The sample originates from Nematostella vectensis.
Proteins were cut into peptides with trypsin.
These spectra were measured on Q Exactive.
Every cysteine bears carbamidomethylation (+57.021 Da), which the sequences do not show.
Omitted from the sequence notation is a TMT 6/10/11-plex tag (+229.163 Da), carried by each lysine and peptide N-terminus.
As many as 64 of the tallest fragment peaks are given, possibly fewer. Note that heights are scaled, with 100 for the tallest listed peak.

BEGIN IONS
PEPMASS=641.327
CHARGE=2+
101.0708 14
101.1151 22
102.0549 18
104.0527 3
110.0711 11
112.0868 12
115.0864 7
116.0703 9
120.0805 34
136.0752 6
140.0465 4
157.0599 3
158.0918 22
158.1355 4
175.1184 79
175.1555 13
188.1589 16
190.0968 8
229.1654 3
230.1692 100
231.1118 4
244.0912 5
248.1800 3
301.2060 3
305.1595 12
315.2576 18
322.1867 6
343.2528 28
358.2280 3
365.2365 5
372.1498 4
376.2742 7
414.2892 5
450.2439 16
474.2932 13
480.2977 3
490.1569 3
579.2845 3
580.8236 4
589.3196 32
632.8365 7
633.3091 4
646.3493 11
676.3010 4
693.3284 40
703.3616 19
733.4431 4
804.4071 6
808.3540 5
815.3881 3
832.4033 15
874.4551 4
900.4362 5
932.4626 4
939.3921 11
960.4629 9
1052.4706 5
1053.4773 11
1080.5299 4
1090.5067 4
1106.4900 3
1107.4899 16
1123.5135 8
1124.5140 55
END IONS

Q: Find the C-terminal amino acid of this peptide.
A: Arginine (R).

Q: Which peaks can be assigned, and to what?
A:
y1 175.12
y2 322.19
y3 450.24
y4 579.28
y5 693.33
y6 808.35
y7 939.39
b1 343.25
b2 474.29
b3 589.32
b4 703.36
b5 832.40
b6 960.46
y1-NH3 158.09
y2-NH3 305.16
y5-NH3 676.30
b7-NH3 1090.51
a1 315.26
a5 804.41
a6 932.46
internal NE 244.09
internal NEQ 372.15
internal MDNE 490.16
Imm-Q 101.07
Imm-E 102.05
Imm-M 104.05
Imm-R-NH3 112.09
Imm-F 120.08
cleaved tag 230.17

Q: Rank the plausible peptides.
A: LMDNEQFR
Certainty: 99%

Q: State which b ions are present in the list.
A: b1, b2, b3, b4, b5 and b6.